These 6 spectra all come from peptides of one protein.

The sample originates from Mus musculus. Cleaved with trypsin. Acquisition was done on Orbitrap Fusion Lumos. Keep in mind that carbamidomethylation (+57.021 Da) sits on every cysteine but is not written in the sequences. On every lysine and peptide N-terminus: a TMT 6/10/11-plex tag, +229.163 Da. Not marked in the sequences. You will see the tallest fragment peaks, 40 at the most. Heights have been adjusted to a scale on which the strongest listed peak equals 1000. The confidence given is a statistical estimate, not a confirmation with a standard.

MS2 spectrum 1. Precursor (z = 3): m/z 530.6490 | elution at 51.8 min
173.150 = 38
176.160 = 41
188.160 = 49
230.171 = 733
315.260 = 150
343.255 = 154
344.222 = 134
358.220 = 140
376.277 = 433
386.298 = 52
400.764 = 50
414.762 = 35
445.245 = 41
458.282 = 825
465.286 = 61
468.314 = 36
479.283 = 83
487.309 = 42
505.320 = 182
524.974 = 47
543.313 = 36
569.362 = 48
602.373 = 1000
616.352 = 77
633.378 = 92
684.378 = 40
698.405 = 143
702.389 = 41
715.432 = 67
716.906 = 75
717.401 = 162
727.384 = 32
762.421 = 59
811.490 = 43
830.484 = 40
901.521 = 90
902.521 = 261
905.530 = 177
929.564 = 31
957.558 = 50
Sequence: RVTELEQEK
Estimated probability: 0.99
Could also be: nothing close
Fragment matches: y1 (376.277), y2 (505.320), y3 (633.378), y4 (762.421), b4 (715.432), b4²⁺ (358.220), b5²⁺ (414.762), b6 (957.558), b6²⁺ (479.283), b7²⁺ (543.313), y2-H2O (487.309), y3-NH3 (616.352), b2-NH3 (468.314), b3-NH3 (569.362), b4-NH3 (698.405), b5-NH3 (811.490), a6 (929.564), precursor-NH3³⁺ (524.974), cleaved tag (230.171)

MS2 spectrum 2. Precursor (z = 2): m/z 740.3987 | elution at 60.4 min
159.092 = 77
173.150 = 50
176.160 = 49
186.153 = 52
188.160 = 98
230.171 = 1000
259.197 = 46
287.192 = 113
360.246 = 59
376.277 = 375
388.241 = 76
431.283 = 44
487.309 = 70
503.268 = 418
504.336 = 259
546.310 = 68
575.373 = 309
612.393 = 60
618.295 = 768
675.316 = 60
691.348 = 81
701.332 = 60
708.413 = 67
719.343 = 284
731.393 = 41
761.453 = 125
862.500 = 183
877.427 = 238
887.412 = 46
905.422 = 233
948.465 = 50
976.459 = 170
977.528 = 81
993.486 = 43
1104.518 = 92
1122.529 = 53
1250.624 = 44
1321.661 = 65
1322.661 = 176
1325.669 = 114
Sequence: GTDDTWAQK
Estimated probability: 0.99
Could also be: nothing close
Fragment matches: y1 (376.277), y2 (504.336), y3 (575.373), y4 (761.453), y5 (862.500), y6 (977.528), b1 (287.192), b2 (388.241), b3 (503.268), b4 (618.295), b5 (719.343), b6 (905.422), b7 (976.459), b8 (1104.518), y2-NH3 (487.309), b5-H2O (701.332), b6-H2O (887.412), a1 (259.197), a2 (360.246), a5 (691.348), a6 (877.427), a7 (948.465), precursor-H2O²⁺ (731.393), imm W (159.092), cleaved tag (230.171)

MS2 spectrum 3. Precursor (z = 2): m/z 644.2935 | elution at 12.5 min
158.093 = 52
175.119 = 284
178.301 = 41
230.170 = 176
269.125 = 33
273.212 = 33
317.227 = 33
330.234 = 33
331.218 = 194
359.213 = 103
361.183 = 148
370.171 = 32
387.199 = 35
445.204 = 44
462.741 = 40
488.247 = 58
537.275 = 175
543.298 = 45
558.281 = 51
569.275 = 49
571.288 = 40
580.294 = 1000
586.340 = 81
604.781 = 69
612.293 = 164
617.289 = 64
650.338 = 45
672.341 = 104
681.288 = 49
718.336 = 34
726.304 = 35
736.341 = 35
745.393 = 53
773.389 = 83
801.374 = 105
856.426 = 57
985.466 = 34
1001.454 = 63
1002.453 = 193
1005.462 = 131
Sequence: EM(+15.99)TETM(+15.99)ER
Estimated probability: 0.99
Could also be: nothing close
Fragment matches: y1 (175.119), y5 (681.288), b1 (359.213), b4 (736.341), y1-NH3 (158.093), y3-CH4SO (387.199), y5-CH4SO (617.289), b2-H2O (488.247), b3-CH4SO (543.298), b4-CH4SO (672.341), b4-H2O (718.336), b5-CH4SO (773.389), a1 (331.218), precursor-CH4SO²⁺ (612.293), cleaved tag (230.170)

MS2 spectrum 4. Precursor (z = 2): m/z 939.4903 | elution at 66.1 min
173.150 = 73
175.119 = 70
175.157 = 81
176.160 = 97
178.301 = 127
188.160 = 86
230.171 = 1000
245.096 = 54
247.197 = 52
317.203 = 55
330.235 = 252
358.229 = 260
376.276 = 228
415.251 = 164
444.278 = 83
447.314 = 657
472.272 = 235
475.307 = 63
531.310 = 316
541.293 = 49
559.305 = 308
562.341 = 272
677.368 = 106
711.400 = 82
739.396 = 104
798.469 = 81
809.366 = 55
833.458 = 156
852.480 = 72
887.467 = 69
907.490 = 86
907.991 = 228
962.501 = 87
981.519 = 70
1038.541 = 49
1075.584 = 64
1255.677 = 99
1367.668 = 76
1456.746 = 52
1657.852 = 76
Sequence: QGGSPM(+15.99)IEGVDDAK
Estimated probability: 0.99
Could also be: nothing close
Fragment matches: y1 (376.276), y2 (447.314), y3 (562.341), y4 (677.368), y6 (833.458), y7 (962.501), y8 (1075.584), b1 (358.229), b2 (415.251), b3 (472.272), b4 (559.305), y10-CH4SO (1255.677), y13-CH4SO (1456.746), b4-H2O (541.293), b6-CH4SO (739.396), b7-CH4SO (852.480), b8-CH4SO (981.519), b9-CH4SO (1038.541), b12-CH4SO (1367.668), a1 (330.235), a3 (444.278), a4 (531.310), precursor-CH4SO²⁺ (907.490), int(PM(+15.99)) (245.096), cleaved tag (230.171)

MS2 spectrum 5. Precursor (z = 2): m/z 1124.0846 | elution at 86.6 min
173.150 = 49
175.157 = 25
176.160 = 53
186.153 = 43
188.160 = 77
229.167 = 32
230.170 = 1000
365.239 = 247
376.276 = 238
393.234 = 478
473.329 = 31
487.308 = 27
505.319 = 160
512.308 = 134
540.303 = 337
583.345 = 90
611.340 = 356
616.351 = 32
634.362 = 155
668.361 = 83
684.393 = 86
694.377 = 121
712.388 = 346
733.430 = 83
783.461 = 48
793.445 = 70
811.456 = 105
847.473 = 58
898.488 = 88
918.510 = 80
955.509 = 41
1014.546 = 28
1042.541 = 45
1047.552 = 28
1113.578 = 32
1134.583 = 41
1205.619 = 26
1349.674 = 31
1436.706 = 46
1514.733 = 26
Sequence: YFATVSGSASEANVEEK
Estimated probability: 0.99
Could also be: nothing close
Fragment matches: y1 (376.276), y2 (505.319), y3 (634.362), y4 (733.430), y5 (847.473), y6 (918.510), y7 (1047.552), y8 (1134.583), y9 (1205.619), y11 (1349.674), y12 (1436.706), b1 (393.234), b2 (540.303), b3 (611.340), b4 (712.388), b5 (811.456), b6 (898.488), b7 (955.509), b8 (1042.541), b9 (1113.578), b13 (1514.733), y2-H2O (487.308), y3-H2O (616.351), b4-H2O (694.377), b5-H2O (793.445), a1 (365.239), a2 (512.308), a3 (583.345), a4 (684.393), a5 (783.461), a8 (1014.546), cleaved tag (230.170)

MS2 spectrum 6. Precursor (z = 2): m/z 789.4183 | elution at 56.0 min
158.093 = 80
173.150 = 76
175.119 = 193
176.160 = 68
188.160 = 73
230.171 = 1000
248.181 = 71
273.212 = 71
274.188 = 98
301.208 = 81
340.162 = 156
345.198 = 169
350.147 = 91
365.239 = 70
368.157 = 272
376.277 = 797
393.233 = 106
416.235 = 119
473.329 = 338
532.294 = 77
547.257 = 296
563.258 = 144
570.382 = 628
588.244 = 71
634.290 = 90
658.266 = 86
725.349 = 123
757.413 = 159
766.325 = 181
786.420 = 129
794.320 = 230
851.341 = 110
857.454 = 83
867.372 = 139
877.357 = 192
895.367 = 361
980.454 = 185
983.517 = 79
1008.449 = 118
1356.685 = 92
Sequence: DSDSCTIPPK
Estimated probability: 0.99
Could also be: nothing close
Fragment matches: y1 (376.277), y2 (473.329), y3 (570.382), b1 (345.198), b3 (547.257), b4 (634.290), b5 (794.320), b6 (895.367), b7 (1008.449), b6-H2O (877.357), a5 (766.325), a6 (867.372), a7 (980.454), cleaved tag (230.171)

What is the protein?
Unconventional myosin-Va (Myo5a, Q99104).